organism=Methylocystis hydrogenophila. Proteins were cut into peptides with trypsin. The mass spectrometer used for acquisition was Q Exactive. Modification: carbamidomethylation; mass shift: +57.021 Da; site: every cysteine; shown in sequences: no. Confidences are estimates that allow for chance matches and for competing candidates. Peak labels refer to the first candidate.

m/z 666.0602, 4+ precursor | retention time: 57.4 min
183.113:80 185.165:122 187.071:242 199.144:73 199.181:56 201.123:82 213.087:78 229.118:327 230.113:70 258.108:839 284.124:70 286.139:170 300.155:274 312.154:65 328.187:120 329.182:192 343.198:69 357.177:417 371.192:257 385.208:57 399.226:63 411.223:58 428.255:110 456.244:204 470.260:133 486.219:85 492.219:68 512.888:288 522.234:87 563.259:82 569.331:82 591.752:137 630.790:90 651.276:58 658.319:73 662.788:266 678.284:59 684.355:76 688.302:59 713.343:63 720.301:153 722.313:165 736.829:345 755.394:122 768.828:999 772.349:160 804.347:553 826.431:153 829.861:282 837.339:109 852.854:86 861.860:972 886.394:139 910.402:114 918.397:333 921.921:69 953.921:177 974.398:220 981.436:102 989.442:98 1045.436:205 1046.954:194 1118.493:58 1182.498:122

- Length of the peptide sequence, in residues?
  Residues: 26.

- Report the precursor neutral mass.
  Using (m/z − 1.00728) × 4, the mass is 2660.212 Da.

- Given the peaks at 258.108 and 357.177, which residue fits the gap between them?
  The gap equals 99.069 and corresponds to valine (V), which has a residue mass of 99.068.

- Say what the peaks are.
  522.23 y4; 651.28 y5; 722.31 y6; 837.34 y7; 974.40 y8; 1045.44 y9; 1182.50 y10; 591.75 y10++; 662.79 y12++; 720.30 y13++; 768.83 y14++; 512.89 y14+++; 804.35 y15++; 861.86 y16++; 918.40 y17++; 953.92 y18++; 989.44 y19++; 1046.95 y20++; 258.11 b3; 357.18 b4; 456.24 b5; 569.33 b6; 684.36 b7; 755.39 b8; 826.43 b9; 658.32 y6-CH4SO; 910.40 y8-CH4SO; 981.44 y9-CH4SO; 1118.49 y10-CH4SO; 630.79 y12-CH4SO++; 688.30 y13-CH4SO++; 736.83 y14-CH4SO++; 772.35 y15-CH4SO++; 829.86 y16-CH4SO++; 852.85 y16-H2O++; 921.92 y18-CH4SO++; 230.11 a3; 329.18 a4; 187.07 internal GE; 199.14 internal VV; 201.12 internal EV-CO; 213.09 internal PD; 229.12 internal EV; 284.12 internal DAP; 286.14 internal GEV; 300.16 internal IDA; 328.19 internal EVV; 371.19 internal IDAA; 385.21 internal GEVV; 399.23 internal VIDA; 492.22 internal PDAAH; 563.26 internal PDAAHA

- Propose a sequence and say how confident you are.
  AGEVVIDAAIDAPDAAHAHDAEAM(+15.99)ER
Reliability: very high, 99%

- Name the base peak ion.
  m/z 768.828 is due to y14++, that is, the last 14 residues (PDAAHAHDAEAMER), charge 2+.

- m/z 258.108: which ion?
  Ion: b3. m/z: 258.108. Corresponds to the first 3 residues (AGE), charge 1+.

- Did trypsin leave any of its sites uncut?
  Count: 0.

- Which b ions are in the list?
  b3, b4, b5, b6, b7, b8 and b9.